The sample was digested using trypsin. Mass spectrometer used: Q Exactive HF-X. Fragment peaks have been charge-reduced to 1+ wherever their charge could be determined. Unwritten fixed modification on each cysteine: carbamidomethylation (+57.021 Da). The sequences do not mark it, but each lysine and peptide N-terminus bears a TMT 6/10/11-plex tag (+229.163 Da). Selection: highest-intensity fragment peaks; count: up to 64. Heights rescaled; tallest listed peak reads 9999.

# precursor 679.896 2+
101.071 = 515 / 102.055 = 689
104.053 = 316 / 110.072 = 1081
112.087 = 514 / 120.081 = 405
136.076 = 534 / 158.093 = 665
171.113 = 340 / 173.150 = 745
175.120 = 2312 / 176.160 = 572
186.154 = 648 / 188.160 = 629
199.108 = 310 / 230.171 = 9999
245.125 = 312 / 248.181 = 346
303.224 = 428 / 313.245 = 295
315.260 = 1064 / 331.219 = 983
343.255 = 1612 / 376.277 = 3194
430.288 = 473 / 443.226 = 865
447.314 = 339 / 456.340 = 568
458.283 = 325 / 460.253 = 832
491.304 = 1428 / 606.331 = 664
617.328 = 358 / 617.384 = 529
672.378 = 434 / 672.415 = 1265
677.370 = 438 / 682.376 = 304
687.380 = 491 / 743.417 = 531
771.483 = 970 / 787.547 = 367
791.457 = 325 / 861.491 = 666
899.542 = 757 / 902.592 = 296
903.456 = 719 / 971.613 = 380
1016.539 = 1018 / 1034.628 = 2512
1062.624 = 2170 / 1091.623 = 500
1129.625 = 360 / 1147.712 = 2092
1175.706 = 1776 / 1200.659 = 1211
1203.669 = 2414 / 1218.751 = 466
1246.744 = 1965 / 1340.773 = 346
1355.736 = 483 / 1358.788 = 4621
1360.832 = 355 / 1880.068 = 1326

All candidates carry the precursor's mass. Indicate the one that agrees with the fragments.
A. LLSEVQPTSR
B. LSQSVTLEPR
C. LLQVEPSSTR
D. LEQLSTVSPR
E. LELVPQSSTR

Candidate A. The counts of b and y ions that match are 10 for A, 4 for B, 5 for C, 3 for D and 3 for E.

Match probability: 99%
Peak assignments:
230.171: intact tag
1358.788: precursor
175.120: y1
343.255: b1
672.415: b4
315.260: a1
1016.539: y9
771.483: b5
443.226: y4-NH3
460.253: y4
899.542: b6
903.456: y8
102.055: immonium E
158.093: y1-NH3
456.340: b2
101.071: immonium Q
112.087: immonium R-NH3
687.380: y6
245.125: y2-NH3